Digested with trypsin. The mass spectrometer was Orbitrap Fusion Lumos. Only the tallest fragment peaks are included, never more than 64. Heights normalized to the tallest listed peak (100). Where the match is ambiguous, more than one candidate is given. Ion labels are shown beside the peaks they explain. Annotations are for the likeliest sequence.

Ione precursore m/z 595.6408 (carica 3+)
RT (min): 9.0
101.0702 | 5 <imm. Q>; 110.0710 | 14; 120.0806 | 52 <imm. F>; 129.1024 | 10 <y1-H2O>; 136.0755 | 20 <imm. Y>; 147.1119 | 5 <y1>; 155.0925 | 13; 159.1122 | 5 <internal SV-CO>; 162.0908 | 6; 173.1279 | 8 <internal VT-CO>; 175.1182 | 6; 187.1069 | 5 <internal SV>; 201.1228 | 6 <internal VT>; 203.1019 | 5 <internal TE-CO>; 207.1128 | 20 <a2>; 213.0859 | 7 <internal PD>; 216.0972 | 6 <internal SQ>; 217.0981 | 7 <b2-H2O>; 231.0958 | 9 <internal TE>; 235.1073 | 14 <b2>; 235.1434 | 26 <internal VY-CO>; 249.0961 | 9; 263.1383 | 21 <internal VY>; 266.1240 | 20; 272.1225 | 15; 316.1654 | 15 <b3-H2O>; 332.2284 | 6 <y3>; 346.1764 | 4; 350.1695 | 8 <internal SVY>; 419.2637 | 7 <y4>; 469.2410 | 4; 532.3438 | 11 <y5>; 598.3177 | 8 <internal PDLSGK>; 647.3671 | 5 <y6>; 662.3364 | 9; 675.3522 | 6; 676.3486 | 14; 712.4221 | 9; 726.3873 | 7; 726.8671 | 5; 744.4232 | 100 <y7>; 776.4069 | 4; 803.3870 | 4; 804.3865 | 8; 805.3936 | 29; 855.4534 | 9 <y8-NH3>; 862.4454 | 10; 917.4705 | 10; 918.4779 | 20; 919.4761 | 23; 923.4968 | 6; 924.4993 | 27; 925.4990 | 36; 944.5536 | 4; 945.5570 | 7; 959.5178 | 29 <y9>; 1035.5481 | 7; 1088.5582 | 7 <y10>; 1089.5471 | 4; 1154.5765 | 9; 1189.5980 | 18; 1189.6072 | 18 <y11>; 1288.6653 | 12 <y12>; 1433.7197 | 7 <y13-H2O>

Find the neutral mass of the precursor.
1783.901 Da, obtained as 3 × (m/z − 1.00728).

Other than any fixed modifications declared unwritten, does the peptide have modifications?
No.

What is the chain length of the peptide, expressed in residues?
The peptide has 16 residues.

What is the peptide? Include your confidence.
1) FSVYVTESQPDLSGKK [confident, 99%]

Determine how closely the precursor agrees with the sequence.
The error is +0.8 ppm, given a calculated m/z of 595.6404.